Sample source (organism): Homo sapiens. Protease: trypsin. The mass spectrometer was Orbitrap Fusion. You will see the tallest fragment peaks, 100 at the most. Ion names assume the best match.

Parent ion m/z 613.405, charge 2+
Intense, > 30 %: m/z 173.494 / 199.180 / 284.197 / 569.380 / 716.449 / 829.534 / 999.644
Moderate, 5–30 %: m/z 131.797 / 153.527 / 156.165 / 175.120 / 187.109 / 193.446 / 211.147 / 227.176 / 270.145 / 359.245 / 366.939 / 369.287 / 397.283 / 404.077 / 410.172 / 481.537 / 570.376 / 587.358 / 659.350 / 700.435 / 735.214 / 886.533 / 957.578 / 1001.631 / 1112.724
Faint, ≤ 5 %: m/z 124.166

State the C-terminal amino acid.
Residue: arginine (R).

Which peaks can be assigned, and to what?
175.12: y1 | 359.25: y3 | 569.38: y5 | 716.45: y6 | 829.53: y7 | 999.64: y9 | 1112.72: y10 | 227.18: b2 | 284.20: b3 | 397.28: b4 | 199.18: a2 | 369.29: a4 | 211.15: int. PL

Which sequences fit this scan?
LLGLLFPLLAR
Posterior probability: 0.99